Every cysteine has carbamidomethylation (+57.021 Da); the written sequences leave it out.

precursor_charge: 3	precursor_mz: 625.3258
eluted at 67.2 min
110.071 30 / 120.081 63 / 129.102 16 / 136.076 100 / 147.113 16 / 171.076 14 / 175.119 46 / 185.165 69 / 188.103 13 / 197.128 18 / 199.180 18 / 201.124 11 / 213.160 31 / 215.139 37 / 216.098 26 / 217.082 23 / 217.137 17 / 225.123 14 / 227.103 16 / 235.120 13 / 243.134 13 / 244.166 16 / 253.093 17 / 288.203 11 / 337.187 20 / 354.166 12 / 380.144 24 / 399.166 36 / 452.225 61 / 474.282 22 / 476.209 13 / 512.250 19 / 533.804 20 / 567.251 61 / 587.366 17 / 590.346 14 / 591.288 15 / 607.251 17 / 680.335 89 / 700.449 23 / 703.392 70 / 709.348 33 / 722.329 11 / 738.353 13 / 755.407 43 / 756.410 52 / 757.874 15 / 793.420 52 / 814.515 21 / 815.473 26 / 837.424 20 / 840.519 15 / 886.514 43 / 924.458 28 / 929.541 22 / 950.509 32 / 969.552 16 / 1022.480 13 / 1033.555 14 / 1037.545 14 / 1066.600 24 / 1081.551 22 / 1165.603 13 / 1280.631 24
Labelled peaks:
175.12	y1
452.23	y3
567.25	y4
680.34	y5
793.42	y6
924.46	y7
1037.55	y8
1165.60	y9
1280.63	y10
709.35	y11++
757.87	y12++
213.16	b2
837.42	b7
950.51	b8
1081.55	b9
185.17	a2
235.12	internal PH
253.09	internal HD
591.29	internal PHDQL
722.33	internal PHDQLM
110.07	immonium H
120.08	immonium F
136.08	immonium Y
First choice: VLFPHDQLMILDYNR, high, 99%
Mods: none
Monoisotopic mass: 1872.9556 Da
Intensity explained: 49%
Source protein: DUF1015 family protein (GQ588_01345, A0A857DFU2)
Protein positions: 243-257
Peptide ends: one end was not made by the enzyme

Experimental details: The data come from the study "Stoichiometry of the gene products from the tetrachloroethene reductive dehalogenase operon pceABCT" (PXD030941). The material is from Dehalobacter restrictus. Cleavage enzyme: trypsin. Measured on Orbitrap Exploris 480 (HCD).